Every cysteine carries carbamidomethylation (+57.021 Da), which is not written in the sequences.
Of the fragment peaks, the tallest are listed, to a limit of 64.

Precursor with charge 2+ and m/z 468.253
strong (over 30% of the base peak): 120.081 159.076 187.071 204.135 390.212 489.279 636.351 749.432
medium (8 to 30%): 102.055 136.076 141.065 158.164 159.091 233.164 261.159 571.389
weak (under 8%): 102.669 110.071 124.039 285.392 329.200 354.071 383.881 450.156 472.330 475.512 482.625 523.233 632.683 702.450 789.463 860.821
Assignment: GELFVWGK, 99%
Elemental formula: C46H66N10O11
Explained intensity: 80%
Cleavages seen: 5 of 7
Species: Homo sapiens
Precursor neutral mass: 934.491 Da
Labelled peaks: 390.212 -> y3+ | 187.071 -> b2+ | 159.076 -> a2+ | 636.351 -> y5+ | 749.432 -> y6+ | 489.279 -> y4+ | 120.081 -> immonium F | 204.135 -> y2+ | 159.091 -> immonium W | 261.159 -> int. LF | 233.164 -> int. LF-CO | 102.055 -> immonium E

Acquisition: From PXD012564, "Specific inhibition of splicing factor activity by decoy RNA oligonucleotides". The sample comes from Homo sapiens. Conditions of this sample: strain: HEK293; material: nuclear extract; extract: biotinylated RNA oligonucleotide pull-down. The digest was prepared with trypsin. MS instrument: Q Exactive. The software merged each recognised isotope cluster into one peak at charge 1.